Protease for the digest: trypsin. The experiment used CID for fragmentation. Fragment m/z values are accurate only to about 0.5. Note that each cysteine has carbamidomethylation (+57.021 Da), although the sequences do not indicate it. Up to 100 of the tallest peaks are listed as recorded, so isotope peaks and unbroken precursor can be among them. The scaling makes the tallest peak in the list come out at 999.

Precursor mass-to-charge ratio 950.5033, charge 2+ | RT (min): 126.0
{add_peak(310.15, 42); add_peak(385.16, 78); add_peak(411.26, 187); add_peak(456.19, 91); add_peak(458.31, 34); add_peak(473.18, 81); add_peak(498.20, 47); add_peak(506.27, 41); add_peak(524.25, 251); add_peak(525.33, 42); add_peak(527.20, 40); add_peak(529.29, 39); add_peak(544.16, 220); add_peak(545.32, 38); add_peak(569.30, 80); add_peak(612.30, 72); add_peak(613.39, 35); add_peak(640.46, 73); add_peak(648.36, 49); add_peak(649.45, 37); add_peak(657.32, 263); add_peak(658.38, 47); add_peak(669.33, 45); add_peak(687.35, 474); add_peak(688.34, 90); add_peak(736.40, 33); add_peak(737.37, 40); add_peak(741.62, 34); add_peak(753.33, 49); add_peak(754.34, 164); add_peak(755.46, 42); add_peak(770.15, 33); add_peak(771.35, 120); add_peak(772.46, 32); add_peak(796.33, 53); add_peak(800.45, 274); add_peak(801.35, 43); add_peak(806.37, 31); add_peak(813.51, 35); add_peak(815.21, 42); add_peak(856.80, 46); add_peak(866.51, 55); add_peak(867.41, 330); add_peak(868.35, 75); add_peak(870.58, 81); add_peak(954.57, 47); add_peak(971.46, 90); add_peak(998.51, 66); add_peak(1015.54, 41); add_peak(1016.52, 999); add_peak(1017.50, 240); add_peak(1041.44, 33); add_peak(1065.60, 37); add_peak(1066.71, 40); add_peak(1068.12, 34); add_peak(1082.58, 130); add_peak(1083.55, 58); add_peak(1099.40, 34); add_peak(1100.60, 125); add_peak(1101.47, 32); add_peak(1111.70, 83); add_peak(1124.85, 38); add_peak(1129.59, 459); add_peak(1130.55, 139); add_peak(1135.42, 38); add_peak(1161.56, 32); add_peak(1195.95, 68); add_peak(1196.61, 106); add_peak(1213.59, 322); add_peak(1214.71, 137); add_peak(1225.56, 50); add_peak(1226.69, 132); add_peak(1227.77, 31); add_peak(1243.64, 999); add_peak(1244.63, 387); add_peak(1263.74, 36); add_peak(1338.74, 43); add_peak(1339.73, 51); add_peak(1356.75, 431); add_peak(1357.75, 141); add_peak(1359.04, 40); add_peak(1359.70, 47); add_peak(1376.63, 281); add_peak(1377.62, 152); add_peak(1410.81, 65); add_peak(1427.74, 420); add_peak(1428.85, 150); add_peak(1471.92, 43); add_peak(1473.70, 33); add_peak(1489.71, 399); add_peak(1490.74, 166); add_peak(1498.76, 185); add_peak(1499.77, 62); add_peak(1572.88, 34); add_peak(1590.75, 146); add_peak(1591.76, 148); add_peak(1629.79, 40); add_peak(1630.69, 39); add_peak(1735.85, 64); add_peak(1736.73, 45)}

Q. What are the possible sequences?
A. AAQMAALNLSEIYLTYK (99%)

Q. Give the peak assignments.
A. y2 at 310.15; y3 at 411.26; y4 at 524.25; y5 at 687.35; y6 at 800.45; y8 at 1016.52; y9 at 1129.59; y10 at 1243.64; y11 at 1356.75; y12 at 1427.74; y13 at 1498.76; y14 at 1629.79; b5 at 473.18; b6 at 544.16; b7 at 657.32; b8 at 771.35; b10 at 971.46; b11 at 1100.60; b12 at 1213.59; b13 at 1376.63; b14 at 1489.71; b15 at 1590.75; y4-H2O at 506.27; y5-H2O at 669.33; y8-H2O at 998.51; y10-H2O at 1225.56; y10-NH3 at 1226.69; y11-H2O at 1338.74; y11-NH3 at 1339.73; y12-NH3 at 1410.81; y15-H2O 2+ at 870.58; b4-NH3 at 385.16; b5-NH3 at 456.19; b6-NH3 at 527.20; b8-H2O at 753.33; b8-NH3 at 754.34; b9-H2O at 866.51; b9-NH3 at 867.41; b11-H2O at 1082.58; b12-NH3 at 1196.61; b13-NH3 at 1359.70; b15-H2O at 1572.88; b16-H2O at 1735.85; y4 M+1 at 525.33; b6 M+1 at 545.32; b7 M+1 at 658.38; y5 M+1 at 688.34; b8-NH3 M+1 at 755.46; b8 M+1 at 772.46; y6 M+1 at 801.35; b9-NH3 M+1 at 868.35; y8 M+1 at 1017.50; b11 M+1 at 1101.47; y9 M+1 at 1130.55; b12 M+1 at 1214.71; y10-NH3 M+1 at 1227.77; y10 M+1 at 1244.63; y11 M+1 at 1357.75; b13 M+1 at 1377.62; y12 M+1 at 1428.85; b14 M+1 at 1490.74; y13 M+1 at 1499.77; b15 M+1 at 1591.76; y14 M+1 at 1630.69; b16-H2O M+1 at 1736.73

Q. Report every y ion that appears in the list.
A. y2, y3, y4, y5, y6, y8, y9, y10, y11, y12, y13 and y14.

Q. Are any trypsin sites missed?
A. Missed cleavages: none.